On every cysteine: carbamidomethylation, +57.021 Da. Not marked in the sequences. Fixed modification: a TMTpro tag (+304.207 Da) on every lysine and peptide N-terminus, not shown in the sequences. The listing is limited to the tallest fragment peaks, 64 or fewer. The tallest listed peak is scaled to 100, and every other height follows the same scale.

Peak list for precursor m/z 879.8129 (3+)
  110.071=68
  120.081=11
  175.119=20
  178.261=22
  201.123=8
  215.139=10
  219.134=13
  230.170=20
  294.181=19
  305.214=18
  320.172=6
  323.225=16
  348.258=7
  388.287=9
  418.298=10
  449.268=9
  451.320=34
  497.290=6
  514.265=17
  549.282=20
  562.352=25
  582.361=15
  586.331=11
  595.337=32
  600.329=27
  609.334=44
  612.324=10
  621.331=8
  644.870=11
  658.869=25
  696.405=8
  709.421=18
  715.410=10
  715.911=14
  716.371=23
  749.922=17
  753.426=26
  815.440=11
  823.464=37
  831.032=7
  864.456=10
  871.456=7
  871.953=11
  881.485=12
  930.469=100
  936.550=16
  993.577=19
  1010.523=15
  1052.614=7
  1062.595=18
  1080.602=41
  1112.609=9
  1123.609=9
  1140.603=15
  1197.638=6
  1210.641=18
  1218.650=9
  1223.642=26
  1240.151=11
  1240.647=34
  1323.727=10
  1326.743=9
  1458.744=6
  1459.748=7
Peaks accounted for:
  451.320 y1+ +K
  582.361 y2+ +M
  696.405 y3+ +N
  753.426 y4+ +G
  881.485 y5+ +Q
  1010.523 y6+ +E
  1123.609 y7+ +L
  449.268 b2+ +GS
  562.352 b3+ +I
  709.421 b4+ +F
  823.464 b5+ +N
  936.550 b6+ +L
  993.577 b7+ +G
  1080.602 b8+ +S
  864.456 y5-NH3+
  1062.595 b8-H2O+
  1052.614 a8+
  110.071 imm. H
  120.081 imm. F
  305.214 whole tag
Top hit: GSIFNLGSH[Oxidation]VLS[Dehydrated]LEQGNMK (good, 90%)
Intensity explained: 36%
Backbone bonds with an ion: 14 of 18
Measured neutral mass: 2636.417 Da

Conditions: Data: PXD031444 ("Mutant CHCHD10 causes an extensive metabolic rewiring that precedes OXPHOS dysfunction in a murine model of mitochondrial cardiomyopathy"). The sample comes from Mus musculus. The sample: material: heart. Digestion protease: trypsin. For these measurements the instrument was Orbitrap Fusion Lumos and fragmentation was done by HCD.